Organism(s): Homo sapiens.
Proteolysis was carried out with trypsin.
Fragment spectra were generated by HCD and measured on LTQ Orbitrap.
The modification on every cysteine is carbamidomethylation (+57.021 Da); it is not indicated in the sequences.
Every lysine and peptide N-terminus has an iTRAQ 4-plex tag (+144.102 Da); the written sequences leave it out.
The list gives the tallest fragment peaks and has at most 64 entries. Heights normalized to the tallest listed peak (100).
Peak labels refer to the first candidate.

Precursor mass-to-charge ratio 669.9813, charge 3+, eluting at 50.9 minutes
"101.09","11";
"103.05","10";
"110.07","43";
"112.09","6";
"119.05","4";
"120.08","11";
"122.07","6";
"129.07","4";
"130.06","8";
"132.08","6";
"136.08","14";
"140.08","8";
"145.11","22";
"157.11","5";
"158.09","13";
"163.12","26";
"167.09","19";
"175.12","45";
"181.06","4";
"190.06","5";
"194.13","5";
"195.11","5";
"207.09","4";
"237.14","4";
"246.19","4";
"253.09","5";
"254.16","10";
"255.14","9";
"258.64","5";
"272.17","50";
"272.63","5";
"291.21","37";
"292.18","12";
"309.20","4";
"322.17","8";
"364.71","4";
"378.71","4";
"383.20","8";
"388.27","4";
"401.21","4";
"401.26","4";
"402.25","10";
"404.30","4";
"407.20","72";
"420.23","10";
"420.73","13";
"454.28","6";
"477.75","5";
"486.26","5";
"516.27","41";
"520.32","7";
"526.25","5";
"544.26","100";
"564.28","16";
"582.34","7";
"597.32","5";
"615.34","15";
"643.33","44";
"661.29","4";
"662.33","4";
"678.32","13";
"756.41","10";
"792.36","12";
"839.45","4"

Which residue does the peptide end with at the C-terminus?
Arginine, R.

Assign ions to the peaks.
y1 +R (175.12); y2 +P (272.17); y3 +E (401.21); y4 +Y (564.28); y5 +N (678.32); y6 +N (792.36); b1 +F (292.18); b2 +D (407.20); b3 +H (544.26); b3++ (272.63); b4 +V (643.33); b4++ (322.17); b5 +I (756.41); b5++ (378.71); b7++ +TN (486.26); y1-H2O (157.11); y1-NH3 (158.09); y2-H2O (254.16); y2-NH3 (255.14); y3-H2O (383.20); y5-NH3 (661.29); b3-H2O (526.25); b6-H2O (839.45); b6-H2O++ (420.23); b7-NH3++ (477.75); a3 (516.27); a4 (615.34); internal-HV (237.14); internal-DH (253.09); Imm-H (110.07); Imm-R-NH3 (112.09); Imm-F (120.08); Imm-Y (136.08); cleaved tag (145.11)

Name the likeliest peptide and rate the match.
FDHVITNMNNNYEPR
Confidence in the match: very high

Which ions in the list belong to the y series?
y1, y2, y3, y4, y5 and y6.